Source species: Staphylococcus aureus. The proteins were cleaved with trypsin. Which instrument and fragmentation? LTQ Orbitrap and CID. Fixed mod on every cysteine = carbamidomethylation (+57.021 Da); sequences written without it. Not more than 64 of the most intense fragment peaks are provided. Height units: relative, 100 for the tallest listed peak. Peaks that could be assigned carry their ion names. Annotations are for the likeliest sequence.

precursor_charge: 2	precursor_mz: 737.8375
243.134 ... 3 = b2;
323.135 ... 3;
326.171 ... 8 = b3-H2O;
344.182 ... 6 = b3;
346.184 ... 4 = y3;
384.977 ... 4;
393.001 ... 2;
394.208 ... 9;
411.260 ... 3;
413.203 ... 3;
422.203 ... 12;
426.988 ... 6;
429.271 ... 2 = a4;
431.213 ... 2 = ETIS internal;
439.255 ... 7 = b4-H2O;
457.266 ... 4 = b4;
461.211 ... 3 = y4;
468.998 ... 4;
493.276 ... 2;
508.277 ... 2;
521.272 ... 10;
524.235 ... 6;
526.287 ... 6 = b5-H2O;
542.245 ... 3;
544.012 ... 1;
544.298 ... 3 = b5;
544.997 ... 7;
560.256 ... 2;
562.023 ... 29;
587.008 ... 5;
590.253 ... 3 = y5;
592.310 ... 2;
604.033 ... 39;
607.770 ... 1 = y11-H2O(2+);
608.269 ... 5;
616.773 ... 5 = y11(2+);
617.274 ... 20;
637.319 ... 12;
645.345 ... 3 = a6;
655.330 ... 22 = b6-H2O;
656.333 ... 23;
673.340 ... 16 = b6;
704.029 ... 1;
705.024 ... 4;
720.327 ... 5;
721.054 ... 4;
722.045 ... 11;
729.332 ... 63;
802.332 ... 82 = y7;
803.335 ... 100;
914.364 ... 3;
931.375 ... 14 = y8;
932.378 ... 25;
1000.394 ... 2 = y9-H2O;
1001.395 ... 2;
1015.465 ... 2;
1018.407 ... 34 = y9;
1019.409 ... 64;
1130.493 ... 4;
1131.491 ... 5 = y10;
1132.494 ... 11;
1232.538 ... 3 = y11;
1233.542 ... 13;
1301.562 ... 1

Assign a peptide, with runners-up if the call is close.
LETISEPDEN[Deamidated]GNR, 95%

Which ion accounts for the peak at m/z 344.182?
The ion b3 gives the peak at m/z 344.182; it corresponds to the first 3 residues (LET), charge 1+.